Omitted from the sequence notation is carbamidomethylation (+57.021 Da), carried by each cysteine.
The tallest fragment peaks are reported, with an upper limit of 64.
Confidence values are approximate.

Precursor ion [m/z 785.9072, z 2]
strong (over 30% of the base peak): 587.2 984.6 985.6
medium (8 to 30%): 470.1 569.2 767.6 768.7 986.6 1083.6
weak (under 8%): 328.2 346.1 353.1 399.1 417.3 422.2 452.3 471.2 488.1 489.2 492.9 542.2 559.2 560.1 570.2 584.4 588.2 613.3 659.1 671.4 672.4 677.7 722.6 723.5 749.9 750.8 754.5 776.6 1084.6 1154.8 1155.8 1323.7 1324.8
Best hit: SEEAAVPVNNQAITK
Probability: 99%
Mods: none
Monoisotopic mass: 1569.7999 Da
Precursor error: -0.0 ppm
Matched intensity: 71%
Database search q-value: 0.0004
Precursor neutral mass: 1569.800 Da
Order not fixed by the main ion series: S1-A4, P7-I13, T14-K15
Explained peaks: b4-H2O (399.1); b5-H2O (470.1); b5 (488.1); b5 isotope (489.2); a6 (559.2); b6-H2O (569.2); b6 (587.2); b6 isotope (588.2); y9 (984.6); y9 isotope (985.6); y10 (1083.6); y10 isotope (1084.6); y11 (1154.8); y11 isotope (1155.8); b13 (1323.7); b13 isotope (1324.8)

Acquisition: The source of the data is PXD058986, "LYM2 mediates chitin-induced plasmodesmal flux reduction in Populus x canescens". Sample source (organism): Populus tremula x Populus alba. Sample conditions: strain: INRA 717-1B4; material: leaf; extract: chitin bead affinity pull-down, SDS-PAGE gel slice in-gel tryptic digest. Digestion was done with trypsin. MS instrument: LTQ Orbitrap Velos. Fragment m/z values are accurate only to about 0.5.